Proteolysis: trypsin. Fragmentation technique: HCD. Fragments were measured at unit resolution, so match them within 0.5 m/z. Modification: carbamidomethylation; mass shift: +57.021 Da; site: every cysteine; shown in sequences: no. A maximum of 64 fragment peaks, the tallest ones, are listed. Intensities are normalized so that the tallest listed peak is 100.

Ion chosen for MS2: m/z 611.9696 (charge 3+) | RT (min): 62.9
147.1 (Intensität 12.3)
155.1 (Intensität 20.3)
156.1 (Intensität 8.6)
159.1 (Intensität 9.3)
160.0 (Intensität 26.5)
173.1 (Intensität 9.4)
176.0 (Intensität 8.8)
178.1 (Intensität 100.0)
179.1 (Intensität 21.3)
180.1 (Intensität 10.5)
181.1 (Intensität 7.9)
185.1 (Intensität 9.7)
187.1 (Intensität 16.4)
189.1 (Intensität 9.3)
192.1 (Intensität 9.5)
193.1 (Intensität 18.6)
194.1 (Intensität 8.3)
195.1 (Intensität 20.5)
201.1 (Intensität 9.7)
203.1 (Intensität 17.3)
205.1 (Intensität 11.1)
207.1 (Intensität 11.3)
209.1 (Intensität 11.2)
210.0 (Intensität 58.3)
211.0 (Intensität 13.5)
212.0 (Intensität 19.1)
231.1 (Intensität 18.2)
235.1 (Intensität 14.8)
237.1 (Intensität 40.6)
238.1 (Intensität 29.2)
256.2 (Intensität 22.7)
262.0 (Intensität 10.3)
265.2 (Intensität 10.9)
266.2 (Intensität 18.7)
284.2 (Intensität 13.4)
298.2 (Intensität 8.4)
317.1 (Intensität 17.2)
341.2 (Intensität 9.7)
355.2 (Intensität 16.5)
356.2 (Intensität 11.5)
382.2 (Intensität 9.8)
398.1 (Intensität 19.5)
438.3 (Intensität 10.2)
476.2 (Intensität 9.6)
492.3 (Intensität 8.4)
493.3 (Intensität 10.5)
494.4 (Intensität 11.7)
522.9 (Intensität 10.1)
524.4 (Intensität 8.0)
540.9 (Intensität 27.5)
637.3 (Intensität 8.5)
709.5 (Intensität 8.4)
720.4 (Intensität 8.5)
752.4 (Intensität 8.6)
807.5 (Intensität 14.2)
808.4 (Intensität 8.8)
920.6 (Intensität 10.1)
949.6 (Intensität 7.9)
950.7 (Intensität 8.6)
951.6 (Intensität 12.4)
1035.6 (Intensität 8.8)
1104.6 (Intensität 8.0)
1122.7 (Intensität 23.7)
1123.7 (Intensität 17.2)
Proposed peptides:
#1 DDLPGTLSDLSDLHAHK (99%)
Monoisotopic mass: 1832.8905 Da
Mass error: -1.9 ppm
Bonds covered: 10 of 16
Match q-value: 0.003
Precursor neutral mass: 1832.887 Da
Termini: one end was not made by the enzyme
Order taken from the database: L3-L7, D12-L13
Peak identities: y1+ 147.1, y2+ 284.2, y3+ 355.2, y3++ 178.1, y4+ 492.3, y6+ 720.4, y7+ 807.5, y8+ 920.6, y9+ 1035.6, y10+ 1122.7, b2+ 231.1, y2-H2O+ 266.2, y10-H2O+ 1104.6, a2+ 203.1, y7+ 13C 808.4, y10+ 13C 1123.7